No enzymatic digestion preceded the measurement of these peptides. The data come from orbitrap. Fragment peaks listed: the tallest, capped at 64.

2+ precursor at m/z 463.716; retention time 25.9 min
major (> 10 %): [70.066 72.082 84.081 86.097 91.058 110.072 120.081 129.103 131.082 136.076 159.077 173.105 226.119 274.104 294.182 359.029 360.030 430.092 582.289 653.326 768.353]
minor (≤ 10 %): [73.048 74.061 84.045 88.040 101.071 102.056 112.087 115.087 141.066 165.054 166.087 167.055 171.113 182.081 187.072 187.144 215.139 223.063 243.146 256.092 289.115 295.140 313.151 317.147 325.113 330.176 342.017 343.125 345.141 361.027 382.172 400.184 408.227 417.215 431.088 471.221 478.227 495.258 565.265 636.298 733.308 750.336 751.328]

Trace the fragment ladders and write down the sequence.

The neutral mass is 925.417 Da for the 2+ precursor at m/z 463.716.

y ions, from the C-terminus, starting at water plus a proton (19.018):
y1 166.087: +147.069 = F
y2 294.182: +128.095 = K
y3 408.227: +114.045 = N
y4 495.258: +87.031 = S
y5 582.289: +87.031 = S
y6 653.326: +71.037 = A
y7 768.353: +115.027 = D
What remains between the final y ion and the whole peptide (MH+)? 158.07 = tentatively A + S, or G + T, order unknown

Stepping through the b ions from the N-terminus, beginning from a proton (1.007):
b2 159.077: +158.070 = tentatively A + S, or G + T, order unknown
b3 274.104: +115.027 = D
b4 345.141: +71.037 = A

Result: <158.070>DASSNKF, incomplete where a mass is shown.

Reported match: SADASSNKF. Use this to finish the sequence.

- SA: calculated 158.069, observed 158.070
Peptide mass: 925.414 Da (calculated).

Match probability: 0.99
Peak labels:
m/z 84.081: K-NH3 immonium
m/z 88.040: D immonium
m/z 120.081: F immonium
m/z 131.082: a2+
m/z 141.066: b2-H2O+
m/z 159.077: b2+
m/z 166.087: y1+
m/z 187.072: internal AD
m/z 243.146: internal NK
m/z 256.092: b3-H2O+
m/z 274.104: b3+
m/z 289.115: internal SSN
m/z 294.182: y2+
m/z 317.147: a4+
m/z 330.176: internal SNK
m/z 345.141: b4+
m/z 408.227: y3+
m/z 478.227: y4-NH3+
m/z 495.258: y4+
m/z 565.265: y5-NH3+
m/z 582.289: y5+
m/z 636.298: y6-NH3+
m/z 653.326: y6+
m/z 750.336: y7-H2O+
m/z 751.328: y7-NH3+
m/z 768.353: y7+